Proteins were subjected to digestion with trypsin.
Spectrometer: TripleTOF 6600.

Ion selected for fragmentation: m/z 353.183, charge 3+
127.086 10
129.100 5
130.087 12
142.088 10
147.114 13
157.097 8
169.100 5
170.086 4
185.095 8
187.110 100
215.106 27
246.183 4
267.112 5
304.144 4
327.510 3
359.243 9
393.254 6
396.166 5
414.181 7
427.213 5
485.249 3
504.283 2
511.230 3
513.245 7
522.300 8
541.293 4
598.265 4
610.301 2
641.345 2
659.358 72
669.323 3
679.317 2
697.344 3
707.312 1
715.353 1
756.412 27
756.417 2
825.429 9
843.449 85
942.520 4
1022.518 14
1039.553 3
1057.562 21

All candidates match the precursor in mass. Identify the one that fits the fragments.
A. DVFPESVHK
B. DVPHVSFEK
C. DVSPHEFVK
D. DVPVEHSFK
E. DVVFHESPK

The answer is C, DVSPHEFVK.

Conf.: 99%
What each peak is:
* 130.087 = y1-NH3
* 147.114 = y1
* 185.095 = int. SP
* 187.110 = a2
* 215.106 = b2
* 246.183 = y2
* 267.112 = int. HE
* 393.254 = y3
* 414.181 = int. HEF
* 504.283 = y4-H2O
* 522.300 = y4
* 610.301 = int. PHEFV
* 641.345 = y5-H2O
* 659.358 = y5
* 756.412 = y6
* 825.429 = y7-H2O
* 843.449 = y7
* 942.520 = y8